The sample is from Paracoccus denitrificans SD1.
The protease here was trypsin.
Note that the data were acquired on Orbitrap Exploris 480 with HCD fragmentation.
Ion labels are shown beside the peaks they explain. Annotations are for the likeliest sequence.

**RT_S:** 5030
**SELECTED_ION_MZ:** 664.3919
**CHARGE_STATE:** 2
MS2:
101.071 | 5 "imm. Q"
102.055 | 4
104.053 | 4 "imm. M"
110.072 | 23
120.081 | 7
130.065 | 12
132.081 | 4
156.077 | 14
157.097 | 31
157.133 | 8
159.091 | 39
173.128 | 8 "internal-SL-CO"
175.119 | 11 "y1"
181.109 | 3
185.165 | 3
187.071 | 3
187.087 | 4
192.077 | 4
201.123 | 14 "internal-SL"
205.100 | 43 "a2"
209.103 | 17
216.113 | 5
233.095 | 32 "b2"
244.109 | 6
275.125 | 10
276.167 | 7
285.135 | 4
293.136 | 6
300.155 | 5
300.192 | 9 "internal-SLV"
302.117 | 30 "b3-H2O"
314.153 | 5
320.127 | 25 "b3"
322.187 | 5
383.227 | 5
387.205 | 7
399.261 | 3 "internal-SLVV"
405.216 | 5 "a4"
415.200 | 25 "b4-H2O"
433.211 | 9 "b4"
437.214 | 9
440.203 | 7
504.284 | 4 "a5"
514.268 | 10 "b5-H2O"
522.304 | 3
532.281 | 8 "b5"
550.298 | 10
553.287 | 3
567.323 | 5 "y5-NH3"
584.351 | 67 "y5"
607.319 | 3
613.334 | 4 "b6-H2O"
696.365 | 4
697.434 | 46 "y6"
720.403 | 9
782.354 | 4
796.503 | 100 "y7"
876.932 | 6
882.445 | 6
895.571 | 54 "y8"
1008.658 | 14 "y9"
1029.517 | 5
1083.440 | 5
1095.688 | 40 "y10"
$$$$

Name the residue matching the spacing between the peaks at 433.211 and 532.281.
The gap comes to 99.070. The residue that fits is valine (V), residue mass 99.068.

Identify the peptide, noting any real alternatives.
TMSLVVLPQALR
Estimated confidence: high, 99%
Likely also present: AHLDLLGWGDENDIFHH, charge 3, m/z 663.65; its peaks: y1 156.08 | b2 209.10 | y2 293.14 | b3 322.19 | b4 437.21 | y3 440.20 | b5 550.30 | y4 553.29 | b7 720.40 | y6 782.35